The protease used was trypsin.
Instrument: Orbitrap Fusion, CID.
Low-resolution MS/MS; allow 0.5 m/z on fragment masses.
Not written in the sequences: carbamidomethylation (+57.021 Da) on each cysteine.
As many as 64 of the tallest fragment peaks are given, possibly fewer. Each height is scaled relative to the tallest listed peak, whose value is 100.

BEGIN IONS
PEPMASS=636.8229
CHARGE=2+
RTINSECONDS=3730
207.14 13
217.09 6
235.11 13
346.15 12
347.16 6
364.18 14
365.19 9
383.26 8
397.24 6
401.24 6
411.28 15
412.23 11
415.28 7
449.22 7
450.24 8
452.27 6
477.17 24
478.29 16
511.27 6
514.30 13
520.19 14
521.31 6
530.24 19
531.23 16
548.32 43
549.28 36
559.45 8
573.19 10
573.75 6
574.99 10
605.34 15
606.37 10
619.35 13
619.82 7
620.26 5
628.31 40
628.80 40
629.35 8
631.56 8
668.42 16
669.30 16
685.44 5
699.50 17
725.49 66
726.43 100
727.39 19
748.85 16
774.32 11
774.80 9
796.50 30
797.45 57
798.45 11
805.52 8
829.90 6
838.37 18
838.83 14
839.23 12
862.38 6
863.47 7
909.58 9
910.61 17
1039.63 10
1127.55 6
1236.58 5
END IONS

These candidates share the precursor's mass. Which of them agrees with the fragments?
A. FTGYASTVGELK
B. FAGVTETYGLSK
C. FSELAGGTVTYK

C, FSELAGGTVTYK.

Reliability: secure, 99%
Marked peaks:
mz,ion
207.14,a2+
217.09,b2-H2O+
235.11,b2+
346.15,b3-H2O+
364.18,b3+
411.28,y3+
449.22,a4+
477.17,b4+
530.24,b5-H2O+
548.32,b5+
605.34,b6+
628.31,p-H2O++
628.80,p-NH3++
668.42,y6+
725.49,y7+
796.50,y8+
862.38,b9+
909.58,y9+